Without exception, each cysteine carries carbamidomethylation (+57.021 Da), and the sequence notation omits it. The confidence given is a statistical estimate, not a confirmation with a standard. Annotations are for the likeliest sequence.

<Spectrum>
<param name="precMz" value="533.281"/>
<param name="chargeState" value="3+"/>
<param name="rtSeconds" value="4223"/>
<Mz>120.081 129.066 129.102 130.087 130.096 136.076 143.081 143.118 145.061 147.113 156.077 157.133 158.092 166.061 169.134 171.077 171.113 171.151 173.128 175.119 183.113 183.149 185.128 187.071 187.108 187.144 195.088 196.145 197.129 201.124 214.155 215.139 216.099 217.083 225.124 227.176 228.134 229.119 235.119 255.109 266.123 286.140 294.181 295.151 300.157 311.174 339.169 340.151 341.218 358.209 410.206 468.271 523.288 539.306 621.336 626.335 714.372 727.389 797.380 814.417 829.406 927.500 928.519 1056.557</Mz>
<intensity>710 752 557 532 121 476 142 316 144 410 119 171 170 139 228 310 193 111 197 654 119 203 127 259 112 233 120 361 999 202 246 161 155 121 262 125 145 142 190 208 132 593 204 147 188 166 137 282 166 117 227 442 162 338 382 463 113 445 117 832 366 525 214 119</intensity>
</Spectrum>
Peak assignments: 175.119: y1+ +R, 468.271: y4+ +GVH, 539.306: y5+ +A, 626.335: y6+ +S, 727.389: y7+ +T, 814.417: y8+ +S, 927.500: y9+ +L, 129.066: b2+ +GA, 216.099: b3+ +S, 158.092: y1-NH3+, 295.151: y2-NH3+, 255.109: b4-H2O+, 228.134: internal AGV, 286.140: internal GID
Call: GASGIDGLLSTSAGVHR
Confidence: almost certain, 99%
Modified residues: none; Elemental formula: C66H112N22O24; Monoisotopic mass: 1596.8220 Da; Bond coverage: 9 of 16; Protein's organism: Proteus mirabilis

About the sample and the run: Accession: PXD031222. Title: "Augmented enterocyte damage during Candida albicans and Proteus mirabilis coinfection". Species listed for the study: Candida albicans and Proteus mirabilis HI4320. Experimental condition: strain: HI4320; medium: KBM cell culture medium; treatment: none (unconditioned medium); time: 5 h. Digestion enzyme: trypsin. MS/MS acquired on Q Exactive HF.